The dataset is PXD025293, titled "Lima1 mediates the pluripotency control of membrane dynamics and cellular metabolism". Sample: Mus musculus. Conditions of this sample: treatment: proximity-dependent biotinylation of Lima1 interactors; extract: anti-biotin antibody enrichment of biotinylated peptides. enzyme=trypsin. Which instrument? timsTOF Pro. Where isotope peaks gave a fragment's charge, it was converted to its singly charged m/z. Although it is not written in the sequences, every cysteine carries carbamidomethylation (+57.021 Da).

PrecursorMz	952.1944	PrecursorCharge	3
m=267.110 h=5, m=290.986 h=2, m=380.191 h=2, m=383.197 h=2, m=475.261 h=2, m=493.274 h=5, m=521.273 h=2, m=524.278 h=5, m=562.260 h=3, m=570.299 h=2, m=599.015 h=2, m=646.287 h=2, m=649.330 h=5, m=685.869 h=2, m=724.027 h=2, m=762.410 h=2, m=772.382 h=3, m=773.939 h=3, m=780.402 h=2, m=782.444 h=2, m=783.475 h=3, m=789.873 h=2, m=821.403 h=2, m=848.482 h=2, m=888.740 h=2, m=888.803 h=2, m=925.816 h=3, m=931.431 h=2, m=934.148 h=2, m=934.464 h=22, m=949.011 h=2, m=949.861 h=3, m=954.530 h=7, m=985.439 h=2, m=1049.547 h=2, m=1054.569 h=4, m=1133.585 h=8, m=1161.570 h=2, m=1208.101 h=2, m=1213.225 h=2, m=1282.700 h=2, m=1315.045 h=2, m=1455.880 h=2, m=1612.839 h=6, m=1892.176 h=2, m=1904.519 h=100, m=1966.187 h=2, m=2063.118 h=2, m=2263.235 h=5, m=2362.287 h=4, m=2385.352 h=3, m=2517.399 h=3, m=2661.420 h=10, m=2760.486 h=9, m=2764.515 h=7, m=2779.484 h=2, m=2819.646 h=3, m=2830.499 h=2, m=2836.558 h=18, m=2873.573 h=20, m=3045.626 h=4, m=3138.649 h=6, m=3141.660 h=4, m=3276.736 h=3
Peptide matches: {"EHLLVSIPLLISHLEAESIVVHTYAA": "90%"}
Modified residues: none
Precursor error: -0.9 ppm
Explained intensity: 9%
Cleavages seen: 7 of 25
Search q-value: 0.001
Protein's organism: Mus musculus
Observed mass: 2853.561 Da
Cleavage: one end was not made by the enzyme
Order not shown by the fragments: E1-H2, S6-I7, P8-L14, E15-V21, H22-A26
Assignments: y5+ at 562.26; y19+ at 2063.12; y21+ +SI at 2263.24; y22+ +V at 2362.29; b2+ +EH at 267.11; b3+ +L at 380.19; b4+ +L at 493.27; b14++ at 783.48; b4-H2O+ at 475.26